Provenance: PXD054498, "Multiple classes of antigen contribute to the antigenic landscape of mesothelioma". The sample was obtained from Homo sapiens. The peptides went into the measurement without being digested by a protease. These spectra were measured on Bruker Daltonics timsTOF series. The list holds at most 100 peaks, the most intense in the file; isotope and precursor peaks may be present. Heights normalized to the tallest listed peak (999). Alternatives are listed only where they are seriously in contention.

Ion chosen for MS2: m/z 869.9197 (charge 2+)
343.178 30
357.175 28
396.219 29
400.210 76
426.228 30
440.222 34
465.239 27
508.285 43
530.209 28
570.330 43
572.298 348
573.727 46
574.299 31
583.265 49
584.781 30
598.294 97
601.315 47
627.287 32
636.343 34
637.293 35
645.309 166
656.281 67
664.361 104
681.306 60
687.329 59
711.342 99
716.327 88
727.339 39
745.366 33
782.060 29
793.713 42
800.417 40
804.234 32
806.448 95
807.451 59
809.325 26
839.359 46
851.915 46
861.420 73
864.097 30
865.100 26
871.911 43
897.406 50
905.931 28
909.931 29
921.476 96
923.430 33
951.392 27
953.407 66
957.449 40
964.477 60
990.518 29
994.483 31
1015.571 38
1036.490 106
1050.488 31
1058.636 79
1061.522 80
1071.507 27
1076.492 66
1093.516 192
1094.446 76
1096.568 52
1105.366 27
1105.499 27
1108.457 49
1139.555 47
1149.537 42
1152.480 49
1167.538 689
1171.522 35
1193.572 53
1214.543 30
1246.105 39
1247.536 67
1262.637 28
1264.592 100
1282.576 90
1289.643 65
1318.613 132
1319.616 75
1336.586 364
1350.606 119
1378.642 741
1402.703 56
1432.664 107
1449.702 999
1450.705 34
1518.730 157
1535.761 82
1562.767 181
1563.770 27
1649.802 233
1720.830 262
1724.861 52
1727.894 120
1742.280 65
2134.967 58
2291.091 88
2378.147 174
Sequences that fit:
- LTNAVAHVDDMPNALSA, 99%
PTMs: none
Chemical formula: C73H119N21O26S
Error: -6.2 ppm
Intensity explained: 48%
Cleavages seen: 11 of 16
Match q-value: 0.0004
Protein match: Hemoglobin subunit alpha (HBA1, P69905)
Residues: 67-83
Taxon: Homo sapiens
Measured neutral mass: 1737.825 Da
Fragment matches: 396.219: PNAL internal; 400.210: b4; 570.330: b6; 572.298: y6; 681.306: b13-17^2; 716.327: b14-18^2; 806.448: b8; 807.451: b8 13C; 861.420: prec-17^2; 921.476: b9; 1036.490: b10; 1139.555: a11; 1149.537: b11-18; 1152.480: y11-17; 1167.538: b11; 1247.536: b12-17; 1264.592: b12; 1378.642: b13; 1432.664: b14-17; 1449.702: b14; 1450.705: b14 13C; 1562.767: b15; 1563.770: b15 13C; 1649.802: b16